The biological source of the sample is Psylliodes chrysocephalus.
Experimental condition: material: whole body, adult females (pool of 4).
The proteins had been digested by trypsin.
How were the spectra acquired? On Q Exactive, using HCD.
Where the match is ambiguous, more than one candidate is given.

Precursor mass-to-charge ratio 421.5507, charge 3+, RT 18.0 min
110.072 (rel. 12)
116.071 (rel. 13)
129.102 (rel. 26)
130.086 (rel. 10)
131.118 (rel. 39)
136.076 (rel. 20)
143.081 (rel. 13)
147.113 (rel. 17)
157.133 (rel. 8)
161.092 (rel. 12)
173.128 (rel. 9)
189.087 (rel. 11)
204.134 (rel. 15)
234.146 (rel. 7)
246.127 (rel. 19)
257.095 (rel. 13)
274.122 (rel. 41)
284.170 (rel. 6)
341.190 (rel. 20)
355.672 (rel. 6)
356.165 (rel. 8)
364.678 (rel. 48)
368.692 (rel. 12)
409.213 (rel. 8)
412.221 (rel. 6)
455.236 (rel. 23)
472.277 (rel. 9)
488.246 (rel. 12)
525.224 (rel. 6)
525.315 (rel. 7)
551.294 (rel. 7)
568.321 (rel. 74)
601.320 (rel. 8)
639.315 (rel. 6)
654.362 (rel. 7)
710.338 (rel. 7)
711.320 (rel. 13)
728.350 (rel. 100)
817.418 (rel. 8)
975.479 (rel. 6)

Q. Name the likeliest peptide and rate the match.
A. STVSAYELQHK (prob. 99%)

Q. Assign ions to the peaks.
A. 110.072 Imm-H; 129.102 y1-H2O; 130.086 y1-NH3; 136.076 Imm-Y; 147.113 y1; 161.092 a2; 189.087 b2; 284.170 y2; 409.213 y6++; 488.246 y8++; 525.315 y4; 654.362 y5; 817.418 y6; 975.479 y8

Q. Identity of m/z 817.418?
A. m/z 817.418 is identified as y6, representing the last 6 residues (YELQHK), charge 1+.

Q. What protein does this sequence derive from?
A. Isopropylmalate dehydrogenase-like domain-containing protein (PSYICH_LOCUS4458, A0A9P0CR28), residues 22 to 32.

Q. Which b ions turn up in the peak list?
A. b2.